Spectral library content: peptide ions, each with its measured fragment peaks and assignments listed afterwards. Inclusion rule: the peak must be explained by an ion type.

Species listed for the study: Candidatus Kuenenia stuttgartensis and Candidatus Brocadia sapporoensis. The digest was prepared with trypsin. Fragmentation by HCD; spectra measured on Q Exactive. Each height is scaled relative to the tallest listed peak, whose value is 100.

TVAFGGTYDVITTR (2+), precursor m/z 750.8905
120.081; 47 immonium F
136.076; 26 immonium Y
171.113; 3 internal VA
173.129; 100 a2
175.120; 26 y1
191.119; 27 internal AF-CO
201.124; 77 b2
205.098; 4 internal FG
219.114; 16 internal AF
254.151; 3 b3-H2O
272.161; 32 b3
276.167; 4 y2
377.217; 11 y3
490.300; 10 y4
589.369; 28 y5
704.397; 10 y6
779.370; 7 b8-H2O
867.460; 12 y7
1025.530; 15 y9
1064.547; 6 y10-H2O
1082.552; 47 y10
1229.621; 19 y11
1300.659; 22 y12
Match probability: 0.99

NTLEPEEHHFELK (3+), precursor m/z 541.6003
120.082; 86 immonium F
129.103; 100 y1-H2O
130.087; 36 y1-NH3
147.113; 48 y1
188.103; 20 a2
198.088; 7 b2-H2O
216.099; 17 b2
260.198; 20 y2
389.242; 7 y3
536.311; 7 y4
583.287; 20 y9 2+
638.808; 7 y10-H2O 2+
673.372; 9 y5
1165.573; 7 y9
Match probability: 0.99

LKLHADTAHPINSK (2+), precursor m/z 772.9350
110.072; 50 immonium H
129.103; 100 y1-H2O
130.086; 9 y1-NH3
147.114; 22 y1
234.147; 18 y2
242.187; 25 b2
251.151; 35 internal LH
322.191; 10 internal LHA
324.132; 12 internal HAD
331.166; 15 y3-NH3
337.260; 18 b3-H2O
348.189; 65 y3
355.273; 16 b3
461.272; 13 y4
494.273; 21 b9 2+
540.313; 13 y5-H2O
558.326; 87 y5
595.800; 28 y11 2+
677.376; 12 y6-H2O
716.387; 14 y13 2+
850.470; 14 b8
982.495; 21 y9
987.533; 18 b9
1053.537; 47 y10
1190.580; 28 y11
Match probability: 0.99

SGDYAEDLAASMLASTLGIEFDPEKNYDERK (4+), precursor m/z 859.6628
260.089; 36 b3
300.157; 20 internal DLA
303.216; 11 y2
355.201; 10 internal PEK
393.143; 14 internal NYD
432.261; 47 y3
494.193; 12 b5
589.798; 16 y9 2+
824.398; 17 y6
851.358; 18 b8
870.416; 42 y14 2+
922.384; 18 b9
926.966; 18 y15 2+
952.483; 13 y7
977.471; 23 y16 2+
1021.001; 27 y17 2+
1056.527; 26 y18 2+
1062.427; 23 b11-H2O
1080.469; 14 b11
1113.064; 16 y19 2+
1161.563; 13 y9-NH3
1178.584; 100 y9
1193.508; 15 b12-H2O
1293.610; 19 y10
1440.678; 13 y11
1569.734; 19 y12
Match probability: 0.90